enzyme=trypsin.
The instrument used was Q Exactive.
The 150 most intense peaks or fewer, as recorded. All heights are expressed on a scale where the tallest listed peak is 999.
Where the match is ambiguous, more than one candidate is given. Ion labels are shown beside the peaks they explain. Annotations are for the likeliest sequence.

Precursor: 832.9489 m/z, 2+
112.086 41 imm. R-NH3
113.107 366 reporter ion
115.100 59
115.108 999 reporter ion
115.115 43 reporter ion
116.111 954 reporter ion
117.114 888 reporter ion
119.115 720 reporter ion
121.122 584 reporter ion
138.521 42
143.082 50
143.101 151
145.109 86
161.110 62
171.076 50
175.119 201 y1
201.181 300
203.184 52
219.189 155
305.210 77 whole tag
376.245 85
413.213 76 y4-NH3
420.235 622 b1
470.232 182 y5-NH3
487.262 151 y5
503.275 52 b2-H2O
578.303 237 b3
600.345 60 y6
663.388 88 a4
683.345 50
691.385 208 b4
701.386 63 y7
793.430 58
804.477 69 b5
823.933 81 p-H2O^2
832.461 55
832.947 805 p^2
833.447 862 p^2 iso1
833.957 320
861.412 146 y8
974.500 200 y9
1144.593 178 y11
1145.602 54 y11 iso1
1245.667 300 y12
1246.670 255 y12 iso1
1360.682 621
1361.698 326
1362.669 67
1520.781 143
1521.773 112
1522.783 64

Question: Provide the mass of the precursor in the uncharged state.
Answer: The m/z less the proton mass (1.00728), all multiplied by 2, is 1663.883 Da.

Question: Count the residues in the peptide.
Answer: 13 residues in total.

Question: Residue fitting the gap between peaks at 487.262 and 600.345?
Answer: With a residue mass of 113.084, leucine or isoleucine (L/I) matches the gap of 113.083.

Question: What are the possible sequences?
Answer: (itraq8)-N(deam)TGIIC(cam)TIGPASR
Estimated confidence: 99%